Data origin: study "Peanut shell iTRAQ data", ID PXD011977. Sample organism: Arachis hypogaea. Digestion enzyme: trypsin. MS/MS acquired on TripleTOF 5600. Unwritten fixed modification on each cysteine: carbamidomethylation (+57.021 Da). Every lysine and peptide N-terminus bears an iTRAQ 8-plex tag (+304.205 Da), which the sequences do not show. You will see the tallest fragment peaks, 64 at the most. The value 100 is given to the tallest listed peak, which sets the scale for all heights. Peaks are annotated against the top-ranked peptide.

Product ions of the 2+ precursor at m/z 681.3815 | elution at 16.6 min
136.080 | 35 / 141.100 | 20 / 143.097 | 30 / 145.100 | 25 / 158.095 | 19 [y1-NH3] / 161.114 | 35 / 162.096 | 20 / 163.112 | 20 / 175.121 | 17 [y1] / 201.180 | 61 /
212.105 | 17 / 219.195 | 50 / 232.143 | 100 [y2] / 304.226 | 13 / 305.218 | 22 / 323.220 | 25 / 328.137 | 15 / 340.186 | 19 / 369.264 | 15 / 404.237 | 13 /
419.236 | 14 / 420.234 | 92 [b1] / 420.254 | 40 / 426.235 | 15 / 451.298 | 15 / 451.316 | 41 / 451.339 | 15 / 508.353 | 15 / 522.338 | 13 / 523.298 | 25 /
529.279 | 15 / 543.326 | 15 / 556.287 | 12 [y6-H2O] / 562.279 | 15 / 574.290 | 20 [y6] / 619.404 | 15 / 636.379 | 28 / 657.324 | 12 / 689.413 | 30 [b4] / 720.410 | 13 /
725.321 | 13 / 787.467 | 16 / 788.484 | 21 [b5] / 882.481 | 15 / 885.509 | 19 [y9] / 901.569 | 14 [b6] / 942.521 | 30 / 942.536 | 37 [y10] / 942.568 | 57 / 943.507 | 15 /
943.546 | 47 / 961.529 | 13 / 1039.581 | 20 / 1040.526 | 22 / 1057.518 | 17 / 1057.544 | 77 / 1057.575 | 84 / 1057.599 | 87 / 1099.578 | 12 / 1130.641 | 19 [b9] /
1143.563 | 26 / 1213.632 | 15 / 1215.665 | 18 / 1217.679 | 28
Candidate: N[+0.9840]GVLVLGGDGR
Match confidence: confident
Modified residues: deamidation on N1
Calculated monoisotopic mass: 1360.7617 Da
Bond coverage: 7 of 10
Neutral mass: 1360.748 Da
Order not fixed by the main ion series: V3-L4, G7-D9